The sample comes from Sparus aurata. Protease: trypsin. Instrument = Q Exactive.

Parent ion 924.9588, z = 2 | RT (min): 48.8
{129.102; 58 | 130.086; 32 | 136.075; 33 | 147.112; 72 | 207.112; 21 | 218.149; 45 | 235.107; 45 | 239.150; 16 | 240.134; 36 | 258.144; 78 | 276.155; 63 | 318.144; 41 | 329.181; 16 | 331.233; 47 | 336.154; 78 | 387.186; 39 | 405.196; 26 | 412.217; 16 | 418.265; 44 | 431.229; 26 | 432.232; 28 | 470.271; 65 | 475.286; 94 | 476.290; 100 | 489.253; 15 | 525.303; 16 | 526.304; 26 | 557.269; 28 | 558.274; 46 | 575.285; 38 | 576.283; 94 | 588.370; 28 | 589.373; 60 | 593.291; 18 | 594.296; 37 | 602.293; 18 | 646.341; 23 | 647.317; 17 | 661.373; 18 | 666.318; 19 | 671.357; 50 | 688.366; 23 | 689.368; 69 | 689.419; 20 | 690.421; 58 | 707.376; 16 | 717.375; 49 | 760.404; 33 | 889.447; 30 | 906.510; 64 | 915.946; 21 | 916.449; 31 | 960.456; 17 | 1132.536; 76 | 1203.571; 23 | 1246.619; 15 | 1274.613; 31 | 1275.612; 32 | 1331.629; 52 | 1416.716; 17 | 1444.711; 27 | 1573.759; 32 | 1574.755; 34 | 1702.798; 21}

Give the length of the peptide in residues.
It has 17 residues.

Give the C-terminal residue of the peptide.
Lysine, symbol K.

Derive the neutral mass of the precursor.
Mass (neutral) 1847.903 Da, computed as (m/z − 1.00728) × 2.

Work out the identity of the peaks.
y1+ +K = 147.11; y2+ +E = 276.16; y3+ +E = 405.20; y6+ +AGL = 646.34; y7+ +A = 717.38; y10+ +GAD = 960.46; b4+ = 470.27; b7+ +QYQ = 889.45; b10+ +GAD = 1132.54; b11+ +A = 1203.57; b11++ = 602.29; b12+ +A = 1274.61; b13+ +G = 1331.63; b13++ = 666.32; b14+ +L = 1444.71; b15+ +E = 1573.76; b16+ +E = 1702.80; y1-H2O+ = 129.10; y1-NH3+ = 130.09; y2-H2O+ = 258.14; y3-H2O+ = 387.19; y5-NH3+ = 558.27; b2-NH3+ = 239.15; a12+ = 1246.62; a14+ = 1416.72; parent-H2O++ = 915.95; parent-NH3++ = 916.45; imm(Y) = 136.08; b12+ isotope = 1275.61; b15+ isotope = 1574.76

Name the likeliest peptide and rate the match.
1. VRVDQYQGADAAGLEEK | confident, 99%